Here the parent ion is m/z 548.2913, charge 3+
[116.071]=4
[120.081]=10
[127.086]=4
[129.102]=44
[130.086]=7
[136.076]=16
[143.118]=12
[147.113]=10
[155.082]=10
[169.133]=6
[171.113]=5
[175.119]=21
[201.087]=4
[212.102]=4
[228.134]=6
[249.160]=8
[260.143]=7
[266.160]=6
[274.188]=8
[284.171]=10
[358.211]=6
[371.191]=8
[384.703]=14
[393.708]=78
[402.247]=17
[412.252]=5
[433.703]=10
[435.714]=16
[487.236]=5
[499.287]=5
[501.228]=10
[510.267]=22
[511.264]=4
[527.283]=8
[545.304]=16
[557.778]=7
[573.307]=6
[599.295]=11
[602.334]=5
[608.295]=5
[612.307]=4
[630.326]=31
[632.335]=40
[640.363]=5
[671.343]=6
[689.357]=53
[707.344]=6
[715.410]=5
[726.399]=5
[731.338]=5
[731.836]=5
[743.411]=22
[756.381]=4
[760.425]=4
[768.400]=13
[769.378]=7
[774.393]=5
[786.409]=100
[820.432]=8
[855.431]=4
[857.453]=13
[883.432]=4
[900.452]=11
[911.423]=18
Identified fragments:
y1 +R 175.119
y2 +V 274.188
y3 +Q 402.247
y4 +E[Methyl] 545.304
y5 +S 632.335
y6 +G 689.357
y7 +P 786.409
y7++ 393.708
y8 +N 900.452
b2 +MK 260.143
b5 +AEL 573.307
b6 +G 630.326
b7 +I 743.411
b8 +N 857.453
y6-H2O 671.343
y7-H2O 768.400
y7-NH3 769.378
y7-H2O++ 384.703
y8-NH3 883.432
a6 602.334
internal PG-CO 127.086
internal LG-CO 143.118
internal PG 155.082
internal LG 171.113
internal AE 201.087
internal NP 212.102
internal IN 228.134
internal E[Methyl]QV 371.191
Candidate peptides:
* MKAELGINPGSE[Methyl]QVR (confidence 90%)
Monoisotopic mass: 1641.8508 Da
Mass error: +0.7 ppm
Intensity explained: 63%
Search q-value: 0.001
Observed mass: 1641.852 Da

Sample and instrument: The sample analysed here came from Maribacter sp. MAR_2009_72. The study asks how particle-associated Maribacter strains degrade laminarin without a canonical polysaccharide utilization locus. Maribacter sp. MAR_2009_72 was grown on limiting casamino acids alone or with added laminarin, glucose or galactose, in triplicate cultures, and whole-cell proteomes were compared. Cleaved with trypsin. MS2 spectra: HCD, acquired on Q Exactive HF.